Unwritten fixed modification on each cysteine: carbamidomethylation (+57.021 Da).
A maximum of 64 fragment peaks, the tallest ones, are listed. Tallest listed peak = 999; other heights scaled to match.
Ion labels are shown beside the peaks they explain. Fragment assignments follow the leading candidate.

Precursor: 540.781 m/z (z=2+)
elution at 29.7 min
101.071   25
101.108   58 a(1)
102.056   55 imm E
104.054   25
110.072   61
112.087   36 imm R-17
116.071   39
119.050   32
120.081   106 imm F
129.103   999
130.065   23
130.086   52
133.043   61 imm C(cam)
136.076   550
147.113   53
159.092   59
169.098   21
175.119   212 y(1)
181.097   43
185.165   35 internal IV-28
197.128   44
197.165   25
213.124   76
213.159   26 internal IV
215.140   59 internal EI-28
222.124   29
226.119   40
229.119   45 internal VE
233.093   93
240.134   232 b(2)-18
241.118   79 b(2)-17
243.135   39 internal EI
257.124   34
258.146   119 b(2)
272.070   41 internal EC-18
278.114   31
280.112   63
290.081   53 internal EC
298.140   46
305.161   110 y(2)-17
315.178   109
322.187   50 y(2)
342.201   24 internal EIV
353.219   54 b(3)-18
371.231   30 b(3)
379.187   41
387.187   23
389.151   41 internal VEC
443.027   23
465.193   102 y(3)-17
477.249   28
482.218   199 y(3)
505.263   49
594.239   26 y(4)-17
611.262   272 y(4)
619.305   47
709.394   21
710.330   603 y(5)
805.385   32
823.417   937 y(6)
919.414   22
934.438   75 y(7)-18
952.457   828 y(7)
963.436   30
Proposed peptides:
  KEIVECFR [99%]
Mods: only the fixed ones; Chemical formula: C47H77N13O14S; Explained intensity: 61%; Backbone bonds with an ion: 7 of 7; Residues the ladder does not order: none

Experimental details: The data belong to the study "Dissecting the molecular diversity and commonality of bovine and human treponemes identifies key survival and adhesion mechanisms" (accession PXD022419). Experimental condition: organism: Treponema sp. T19; material: cell pellet. The sample was digested using trypsin. MS/MS acquired on Q Exactive.